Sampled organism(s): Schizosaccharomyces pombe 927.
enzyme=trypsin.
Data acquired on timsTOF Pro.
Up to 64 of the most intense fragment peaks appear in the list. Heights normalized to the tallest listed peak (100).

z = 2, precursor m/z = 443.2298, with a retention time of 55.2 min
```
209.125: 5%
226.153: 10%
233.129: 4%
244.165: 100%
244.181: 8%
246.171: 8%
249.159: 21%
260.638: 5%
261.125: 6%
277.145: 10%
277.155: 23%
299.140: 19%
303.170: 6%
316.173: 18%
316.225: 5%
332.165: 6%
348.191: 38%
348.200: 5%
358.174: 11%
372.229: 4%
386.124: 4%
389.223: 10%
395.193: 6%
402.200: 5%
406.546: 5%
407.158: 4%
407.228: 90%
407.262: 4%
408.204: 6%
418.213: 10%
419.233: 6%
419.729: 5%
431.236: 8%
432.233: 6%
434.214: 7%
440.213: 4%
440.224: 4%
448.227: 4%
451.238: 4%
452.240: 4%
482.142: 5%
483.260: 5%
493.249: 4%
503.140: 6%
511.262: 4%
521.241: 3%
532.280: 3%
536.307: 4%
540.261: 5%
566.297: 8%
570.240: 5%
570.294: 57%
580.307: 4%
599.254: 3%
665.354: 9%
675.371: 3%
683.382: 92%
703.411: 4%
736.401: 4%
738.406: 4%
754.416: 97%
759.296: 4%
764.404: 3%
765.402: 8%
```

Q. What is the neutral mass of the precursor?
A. Applying (m/z − 1.00728) × 2 yields 884.445 Da.

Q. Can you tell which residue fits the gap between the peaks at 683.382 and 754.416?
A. The separation is 71.034, consistent with alanine (A) at residue mass 71.037.

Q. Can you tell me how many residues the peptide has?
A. Residue count: 7.

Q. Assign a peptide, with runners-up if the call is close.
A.
1. MALYYPK (0.99)

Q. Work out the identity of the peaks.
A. 233.129 (int(YP-CO)), 244.165 (y2), 249.159 (int(LY-CO)), 261.125 (int(YP)), 277.155 (int(LY)), 316.173 (b3), 348.191 (int(ALY)), 389.223 (y3-H2O), 407.228 (y3), 570.294 (y4), 683.382 (y5), 754.416 (y6)

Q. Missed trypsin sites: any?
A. None were missed.

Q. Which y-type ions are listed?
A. y2, y3, y4, y5 and y6.